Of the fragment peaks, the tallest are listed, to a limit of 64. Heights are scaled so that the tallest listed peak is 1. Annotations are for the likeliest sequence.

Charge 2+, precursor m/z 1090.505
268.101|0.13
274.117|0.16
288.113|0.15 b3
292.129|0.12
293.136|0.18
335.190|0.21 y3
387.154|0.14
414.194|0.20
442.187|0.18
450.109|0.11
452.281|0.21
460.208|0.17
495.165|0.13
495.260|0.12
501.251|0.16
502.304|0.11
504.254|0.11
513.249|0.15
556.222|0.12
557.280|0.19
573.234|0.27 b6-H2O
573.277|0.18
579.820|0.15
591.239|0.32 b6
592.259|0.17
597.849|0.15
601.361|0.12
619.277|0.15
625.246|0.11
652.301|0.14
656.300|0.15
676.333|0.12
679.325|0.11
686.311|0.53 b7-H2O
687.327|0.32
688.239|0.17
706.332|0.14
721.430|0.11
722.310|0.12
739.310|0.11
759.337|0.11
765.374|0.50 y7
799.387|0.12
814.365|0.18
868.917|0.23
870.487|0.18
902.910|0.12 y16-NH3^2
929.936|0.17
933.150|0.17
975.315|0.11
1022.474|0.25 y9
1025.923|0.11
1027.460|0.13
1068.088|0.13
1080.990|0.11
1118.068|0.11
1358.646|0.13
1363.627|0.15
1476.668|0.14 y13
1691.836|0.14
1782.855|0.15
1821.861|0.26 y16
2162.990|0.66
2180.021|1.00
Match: GETAMTINGPWAWSN(deam)IDTSK (confidence 0.30); GETAMTIN(deam)GPWAWSNIDTSK (confidence 0.05)

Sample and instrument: The sample comes from Mus musculus. The sample: material: sperm from caudal epididymis; time: 8 weeks old; multiplexed genotypes: Tmem232 knockout and wild type. Proteolysis was carried out with trypsin. Recorded on timsTOF Pro. Where isotope peaks gave a fragment's charge, it was converted to its singly charged m/z.